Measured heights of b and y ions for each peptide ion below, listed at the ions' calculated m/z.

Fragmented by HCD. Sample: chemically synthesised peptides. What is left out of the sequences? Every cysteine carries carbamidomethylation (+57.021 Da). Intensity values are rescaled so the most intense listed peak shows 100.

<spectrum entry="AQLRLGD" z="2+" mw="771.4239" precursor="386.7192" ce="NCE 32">
<mz>134.04 191.07 200.10 304.15 460.25 469.29 573.34 701.39</mz>
<I>8 4 16 3 17 4 100 9</I>
<label>"y1" "y2" "b2" "y3" "y4" "b4" "y5" "y6"</label>
</spectrum>

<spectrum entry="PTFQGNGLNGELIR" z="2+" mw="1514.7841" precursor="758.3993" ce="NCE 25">
<mz>175.12 199.11 346.18 401.29 474.23 587.35 645.30 659.35 701.39 814.48 871.50 985.54 1042.56 1170.62 1317.69</mz>
<I>18 27 9 18 27 27 9 36 45 9 45 27 100 36 36</I>
<label>"y1" "b2" "b3" "y3" "b4" "y5" "b6" "y12++" "y6" "y7" "y8" "y9" "y10" "y11" "y12"</label>
</spectrum>

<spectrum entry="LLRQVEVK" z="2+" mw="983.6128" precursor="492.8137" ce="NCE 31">
<mz>147.11 227.18 246.18 305.71 370.23 375.22 383.28 436.27 511.34 602.35 610.40 739.45 758.45 838.51 871.54</mz>
<I>33 1 35 2 6 2 4 2 4 1 12 100 3 25 2</I>
<label>"y1" "b2" "y2" "b5++" "b6++" "y3" "b3" "y7++" "b4" "y5" "b5" "b6" "y6" "b7" "y7"</label>
</spectrum>

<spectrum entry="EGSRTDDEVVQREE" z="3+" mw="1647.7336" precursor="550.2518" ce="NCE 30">
<mz>148.06 277.10 281.14 330.67 380.20 381.16 430.20 433.20 445.68 495.21 531.25 561.26 646.28 660.33 686.83 751.35 759.40 761.31 888.44 890.35 989.42 1088.49</mz>
<I>17 3 2 13 2 5 3 20 7 2 6 73 15 100 12 15 23 59 5 73 23 2</I>
<label>"y1" "y2" "y4++" "y5++" "y6++" "b7++" "b4" "y3" "b8++" "b9++" "b5" "y4" "b6" "y5" "b12++" "b13++" "y6" "b7" "y7" "b8" "b9" "b10"</label>
</spectrum>